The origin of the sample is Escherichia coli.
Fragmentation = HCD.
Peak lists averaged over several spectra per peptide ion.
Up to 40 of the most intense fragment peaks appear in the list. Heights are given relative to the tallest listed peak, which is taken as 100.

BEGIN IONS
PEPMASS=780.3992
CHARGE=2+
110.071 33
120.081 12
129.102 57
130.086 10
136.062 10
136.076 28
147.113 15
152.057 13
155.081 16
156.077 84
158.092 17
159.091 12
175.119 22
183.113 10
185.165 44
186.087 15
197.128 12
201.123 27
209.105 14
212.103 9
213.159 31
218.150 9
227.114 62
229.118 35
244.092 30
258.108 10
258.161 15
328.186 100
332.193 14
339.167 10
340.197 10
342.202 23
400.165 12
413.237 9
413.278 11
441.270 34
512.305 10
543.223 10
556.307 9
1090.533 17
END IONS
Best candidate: IDQLS(fo)SDVQTLNAK (confidence 0.30); or IDQLSS(fo)DVQTLNAK (confidence 0.30); or IDQLSSDVQT(fo)LNAK (confidence 0.25)
Too few site-determining ions to place the modification firmly.
Species: Escherichia coli
What each peak is for the leading candidate: y(1)-H2O = 129.102; y(1)-NH3 = 130.086; y(1) = 147.113; a(2) = 201.123; y(2) = 218.150; b(2) = 229.118; y(3) = 332.193; b(3)-H2O = 339.167; y(10) = 1090.533